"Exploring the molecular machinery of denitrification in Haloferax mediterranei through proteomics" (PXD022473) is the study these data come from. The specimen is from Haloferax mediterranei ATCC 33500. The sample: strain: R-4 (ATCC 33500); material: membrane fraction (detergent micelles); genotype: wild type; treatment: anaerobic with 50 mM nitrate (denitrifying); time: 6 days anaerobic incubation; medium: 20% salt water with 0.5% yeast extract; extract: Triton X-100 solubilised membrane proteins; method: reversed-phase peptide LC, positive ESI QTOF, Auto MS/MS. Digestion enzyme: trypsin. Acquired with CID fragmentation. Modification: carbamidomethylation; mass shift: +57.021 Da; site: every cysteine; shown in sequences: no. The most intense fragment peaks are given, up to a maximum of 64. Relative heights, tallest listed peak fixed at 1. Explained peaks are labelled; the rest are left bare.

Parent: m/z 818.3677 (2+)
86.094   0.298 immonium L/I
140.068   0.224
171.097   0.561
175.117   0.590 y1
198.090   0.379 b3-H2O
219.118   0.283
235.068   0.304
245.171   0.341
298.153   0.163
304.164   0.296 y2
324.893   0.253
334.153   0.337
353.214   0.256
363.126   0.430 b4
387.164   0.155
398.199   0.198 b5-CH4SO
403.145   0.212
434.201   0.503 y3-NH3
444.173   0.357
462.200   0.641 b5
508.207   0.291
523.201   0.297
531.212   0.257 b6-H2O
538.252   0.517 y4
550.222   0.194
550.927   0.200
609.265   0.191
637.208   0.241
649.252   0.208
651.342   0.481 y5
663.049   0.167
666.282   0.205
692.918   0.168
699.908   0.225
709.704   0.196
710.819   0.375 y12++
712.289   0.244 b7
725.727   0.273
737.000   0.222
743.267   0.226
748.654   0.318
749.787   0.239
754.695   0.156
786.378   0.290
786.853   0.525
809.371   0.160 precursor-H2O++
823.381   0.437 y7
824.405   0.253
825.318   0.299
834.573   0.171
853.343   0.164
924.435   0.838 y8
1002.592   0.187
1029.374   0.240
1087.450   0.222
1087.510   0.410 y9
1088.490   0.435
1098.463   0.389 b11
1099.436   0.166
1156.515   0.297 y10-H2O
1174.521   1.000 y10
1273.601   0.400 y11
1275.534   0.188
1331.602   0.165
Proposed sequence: AGSM(ox)VSYTGDISFER, probability 99%
Calculated monoisotopic mass: 1634.7246 Da; Share of listed intensity explained: 46%; Cleavages seen: 10 of 14